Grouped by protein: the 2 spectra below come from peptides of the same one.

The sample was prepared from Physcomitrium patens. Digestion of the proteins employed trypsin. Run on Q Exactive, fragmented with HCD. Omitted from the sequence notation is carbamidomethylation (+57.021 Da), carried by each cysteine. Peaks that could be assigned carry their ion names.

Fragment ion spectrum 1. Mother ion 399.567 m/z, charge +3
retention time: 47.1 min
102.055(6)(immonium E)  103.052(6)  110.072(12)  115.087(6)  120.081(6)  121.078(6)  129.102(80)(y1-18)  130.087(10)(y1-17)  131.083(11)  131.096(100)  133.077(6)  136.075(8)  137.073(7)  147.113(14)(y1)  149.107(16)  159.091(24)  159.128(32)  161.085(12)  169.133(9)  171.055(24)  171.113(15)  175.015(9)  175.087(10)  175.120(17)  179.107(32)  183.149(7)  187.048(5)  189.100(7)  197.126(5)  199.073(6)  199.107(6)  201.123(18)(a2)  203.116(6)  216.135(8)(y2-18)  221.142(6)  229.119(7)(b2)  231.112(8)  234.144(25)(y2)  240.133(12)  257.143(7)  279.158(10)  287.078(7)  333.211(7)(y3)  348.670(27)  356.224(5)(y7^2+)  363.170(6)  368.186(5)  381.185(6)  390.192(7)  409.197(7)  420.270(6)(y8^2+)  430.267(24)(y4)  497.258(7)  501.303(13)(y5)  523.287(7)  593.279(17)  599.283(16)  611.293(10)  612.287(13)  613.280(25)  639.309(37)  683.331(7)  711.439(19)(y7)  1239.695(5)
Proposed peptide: VEEKPIAPVSK
Confidence in the match: confident, 99%
Not ruled out: none found

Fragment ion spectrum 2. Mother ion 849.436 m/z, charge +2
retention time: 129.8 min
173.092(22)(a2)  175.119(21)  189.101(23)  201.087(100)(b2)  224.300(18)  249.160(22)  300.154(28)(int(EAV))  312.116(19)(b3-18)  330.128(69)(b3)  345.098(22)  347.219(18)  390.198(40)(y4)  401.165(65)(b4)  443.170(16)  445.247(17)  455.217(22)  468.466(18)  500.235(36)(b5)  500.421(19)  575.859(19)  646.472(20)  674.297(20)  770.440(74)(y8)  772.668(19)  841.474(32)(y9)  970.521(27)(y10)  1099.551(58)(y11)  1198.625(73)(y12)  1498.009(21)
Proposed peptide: AEEAVVEEAPALVGEGK
Confidence in the match: confident, 99%
Not ruled out: none found

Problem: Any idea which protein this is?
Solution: Uncharacterized protein (LOC112274277, A0A2K1IR35).